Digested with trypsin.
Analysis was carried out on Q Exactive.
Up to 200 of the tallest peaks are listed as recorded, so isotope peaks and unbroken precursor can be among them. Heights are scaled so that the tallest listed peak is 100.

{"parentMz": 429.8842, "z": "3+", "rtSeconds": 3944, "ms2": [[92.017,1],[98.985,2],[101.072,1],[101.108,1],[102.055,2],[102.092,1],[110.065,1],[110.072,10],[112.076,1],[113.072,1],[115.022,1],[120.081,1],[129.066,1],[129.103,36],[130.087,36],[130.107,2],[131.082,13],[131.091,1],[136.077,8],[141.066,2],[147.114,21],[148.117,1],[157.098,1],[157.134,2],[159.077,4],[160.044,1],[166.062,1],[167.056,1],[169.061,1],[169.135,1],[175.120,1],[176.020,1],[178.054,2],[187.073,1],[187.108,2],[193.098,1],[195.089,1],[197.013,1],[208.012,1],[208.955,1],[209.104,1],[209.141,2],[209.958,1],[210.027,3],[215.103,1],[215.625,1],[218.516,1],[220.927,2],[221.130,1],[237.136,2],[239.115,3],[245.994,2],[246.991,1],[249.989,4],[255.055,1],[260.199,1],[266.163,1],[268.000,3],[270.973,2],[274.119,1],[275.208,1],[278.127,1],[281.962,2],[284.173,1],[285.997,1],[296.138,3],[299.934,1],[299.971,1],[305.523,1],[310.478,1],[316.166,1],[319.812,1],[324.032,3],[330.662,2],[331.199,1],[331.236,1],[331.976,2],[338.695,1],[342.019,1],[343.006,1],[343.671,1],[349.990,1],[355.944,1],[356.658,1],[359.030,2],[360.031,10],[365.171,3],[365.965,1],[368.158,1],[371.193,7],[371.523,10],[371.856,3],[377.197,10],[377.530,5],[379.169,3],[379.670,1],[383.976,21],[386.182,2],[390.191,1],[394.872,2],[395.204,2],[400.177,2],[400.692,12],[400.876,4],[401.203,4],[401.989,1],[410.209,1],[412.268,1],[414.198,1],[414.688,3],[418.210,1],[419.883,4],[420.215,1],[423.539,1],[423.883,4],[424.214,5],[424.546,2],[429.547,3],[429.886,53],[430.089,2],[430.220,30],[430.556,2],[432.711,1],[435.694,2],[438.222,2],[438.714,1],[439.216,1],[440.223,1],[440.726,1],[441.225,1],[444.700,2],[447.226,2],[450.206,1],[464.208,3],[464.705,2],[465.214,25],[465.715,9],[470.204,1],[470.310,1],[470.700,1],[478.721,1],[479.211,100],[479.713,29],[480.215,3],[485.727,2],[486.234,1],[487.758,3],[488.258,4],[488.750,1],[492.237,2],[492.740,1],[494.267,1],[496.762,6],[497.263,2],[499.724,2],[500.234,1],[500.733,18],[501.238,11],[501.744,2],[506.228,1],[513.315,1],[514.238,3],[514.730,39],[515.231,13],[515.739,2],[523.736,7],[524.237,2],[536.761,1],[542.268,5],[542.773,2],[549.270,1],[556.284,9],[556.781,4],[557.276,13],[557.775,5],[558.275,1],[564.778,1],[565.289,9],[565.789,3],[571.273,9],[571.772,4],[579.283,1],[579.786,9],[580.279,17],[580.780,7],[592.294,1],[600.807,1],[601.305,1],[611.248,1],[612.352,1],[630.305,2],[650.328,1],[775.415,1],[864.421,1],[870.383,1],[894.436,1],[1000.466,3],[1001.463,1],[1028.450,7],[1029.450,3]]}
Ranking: no peptide assigned